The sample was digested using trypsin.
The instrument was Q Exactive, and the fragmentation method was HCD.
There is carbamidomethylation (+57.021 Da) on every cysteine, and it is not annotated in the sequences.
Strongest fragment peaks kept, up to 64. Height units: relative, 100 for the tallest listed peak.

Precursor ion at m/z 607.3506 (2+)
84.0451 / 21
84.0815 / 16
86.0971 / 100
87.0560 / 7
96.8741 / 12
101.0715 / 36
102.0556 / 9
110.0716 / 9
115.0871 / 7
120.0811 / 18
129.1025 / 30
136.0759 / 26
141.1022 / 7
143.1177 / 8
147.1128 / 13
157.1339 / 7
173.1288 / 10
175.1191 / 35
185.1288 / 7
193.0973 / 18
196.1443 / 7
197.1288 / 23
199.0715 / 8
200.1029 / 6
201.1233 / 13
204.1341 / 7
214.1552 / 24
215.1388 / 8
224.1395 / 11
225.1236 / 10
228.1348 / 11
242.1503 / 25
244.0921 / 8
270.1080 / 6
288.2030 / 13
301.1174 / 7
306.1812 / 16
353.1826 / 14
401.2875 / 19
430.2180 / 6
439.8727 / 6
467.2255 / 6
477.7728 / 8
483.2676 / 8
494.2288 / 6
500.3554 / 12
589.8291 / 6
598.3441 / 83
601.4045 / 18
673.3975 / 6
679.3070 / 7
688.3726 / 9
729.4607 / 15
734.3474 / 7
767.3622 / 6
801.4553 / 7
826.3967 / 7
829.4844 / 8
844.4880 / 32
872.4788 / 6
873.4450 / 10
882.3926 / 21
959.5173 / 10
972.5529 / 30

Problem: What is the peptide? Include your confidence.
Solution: QLQDQTVLIR
Estimated probability: 0.99

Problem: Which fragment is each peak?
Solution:
175.12 → y1 +R
288.20 → y2 +I
401.29 → y3 +L
500.36 → y4 +V
601.40 → y5 +T
729.46 → y6 +Q
844.49 → y7 +D
972.55 → y8 +Q
242.15 → b2 +QL
477.77 → y8-H2O 2+
224.14 → b2-H2O
225.12 → b2-NH3
353.18 → b3-NH3
467.23 → b4-H2O
101.07 → a1
214.16 → a2
598.34 → precursor-H2O 2+
173.13 → int TV-CO
201.12 → int TV
244.09 → int QD
84.05 → Imm-Q-NH3
86.10 → Imm-L/I

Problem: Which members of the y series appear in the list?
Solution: y1, y2, y3, y4, y5, y6, y7 and y8.

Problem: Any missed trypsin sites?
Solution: None were missed.

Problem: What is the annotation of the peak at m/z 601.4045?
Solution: Identity of m/z 601.4045: y5 - the last 5 residues (TVLIR), charge 1+.

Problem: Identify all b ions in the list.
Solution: b2.